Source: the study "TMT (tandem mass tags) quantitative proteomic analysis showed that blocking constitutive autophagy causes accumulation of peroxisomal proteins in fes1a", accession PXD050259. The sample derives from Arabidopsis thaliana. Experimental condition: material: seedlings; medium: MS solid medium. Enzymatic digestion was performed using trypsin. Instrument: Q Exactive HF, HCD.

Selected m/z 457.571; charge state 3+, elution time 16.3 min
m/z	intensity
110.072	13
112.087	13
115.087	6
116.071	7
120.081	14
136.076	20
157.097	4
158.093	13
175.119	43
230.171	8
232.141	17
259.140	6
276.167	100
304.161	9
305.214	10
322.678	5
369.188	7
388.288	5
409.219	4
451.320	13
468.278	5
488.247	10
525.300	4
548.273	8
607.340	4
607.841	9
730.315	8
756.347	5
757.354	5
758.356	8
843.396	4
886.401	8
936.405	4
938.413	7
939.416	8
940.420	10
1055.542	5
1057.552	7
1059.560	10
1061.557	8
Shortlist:
1. [TMTpro]-YGSDRPDTR	99%
PTMs: a TMTpro tag on the N-terminus; Backbone bonds with an ion: 6 of 8; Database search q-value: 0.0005; Observed mass: 1369.691 Da; Residues whose order the peaks leave open: S3-D4, P6-D7
Annotated peaks:
110.072	13	?
112.087	13	imm. R-NH3
115.087	6	?
116.071	7	?
120.081	14	?
136.076	20	imm. Y
157.097	4	?
158.093	13	y1-NH3
175.119	43	y1
230.171	8	?
232.141	17	?
259.140	6	y2-NH3
276.167	100	y2
304.161	9	?
305.214	10	whole tag
322.678	5	y5^2
369.188	7	int. DRP
388.288	5	?
409.219	4	?
451.320	13	?
468.278	5	b1
488.247	10	y4
525.300	4	b2
548.273	8	b7^2
607.340	4	?
607.841	9	?
730.315	8	?
756.347	5	?
757.354	5	?
758.356	8	?
843.396	4	?
886.401	8	y8-NH3
936.405	4	?
938.413	7	?
939.416	8	?
940.420	10	?
1055.542	5	?
1057.552	7	?
1059.560	10	?
1061.557	8	?